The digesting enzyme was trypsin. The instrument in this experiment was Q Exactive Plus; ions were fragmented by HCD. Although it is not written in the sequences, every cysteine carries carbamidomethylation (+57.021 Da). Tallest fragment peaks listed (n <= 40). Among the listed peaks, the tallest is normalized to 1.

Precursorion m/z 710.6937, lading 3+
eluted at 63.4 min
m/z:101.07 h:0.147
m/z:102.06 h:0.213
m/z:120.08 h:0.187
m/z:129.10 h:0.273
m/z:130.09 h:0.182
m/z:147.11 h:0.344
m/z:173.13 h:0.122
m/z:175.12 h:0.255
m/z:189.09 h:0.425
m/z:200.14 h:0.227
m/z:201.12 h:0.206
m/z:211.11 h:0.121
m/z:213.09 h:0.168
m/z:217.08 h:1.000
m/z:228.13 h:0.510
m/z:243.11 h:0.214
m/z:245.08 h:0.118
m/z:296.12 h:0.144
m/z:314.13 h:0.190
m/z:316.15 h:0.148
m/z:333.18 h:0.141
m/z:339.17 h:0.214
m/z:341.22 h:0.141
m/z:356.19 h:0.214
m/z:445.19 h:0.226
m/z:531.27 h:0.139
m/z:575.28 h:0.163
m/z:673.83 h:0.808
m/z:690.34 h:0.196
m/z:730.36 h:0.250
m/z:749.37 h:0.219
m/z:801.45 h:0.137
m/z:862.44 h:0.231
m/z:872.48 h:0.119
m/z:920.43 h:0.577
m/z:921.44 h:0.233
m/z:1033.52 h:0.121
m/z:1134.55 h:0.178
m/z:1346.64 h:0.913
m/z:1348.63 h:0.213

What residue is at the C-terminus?
Arginine, i.e. R.

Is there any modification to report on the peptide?
No modification to report.

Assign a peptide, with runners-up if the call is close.
SEVQNLLPDTITEEEKER (99%)

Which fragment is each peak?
{"imm Q": 101.07, "imm E": 102.06, "y1+": 175.12, "a2+": 189.09, "int(VQ-CO)": 200.14, "int(PD)": 213.09, "b2+": 217.08, "int(VQ)": 228.13, "int(QN)": 243.11, "int(PDT-H2O)": 296.12, "int(PDT)": 314.13, "b3+": 316.15, "int(NLL)": 341.22, "int(QNL)": 356.19, "y11++": 673.83, "y5+": 690.34, "y12++": 730.36, "y7+": 920.43, "y8+": 1033.52, "y9+": 1134.55, "y11+": 1346.64}

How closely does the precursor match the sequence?
By calculation the m/z is 710.6902, which means an error of +4.9 ppm.

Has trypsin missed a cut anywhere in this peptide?
Missed after K16; count 1.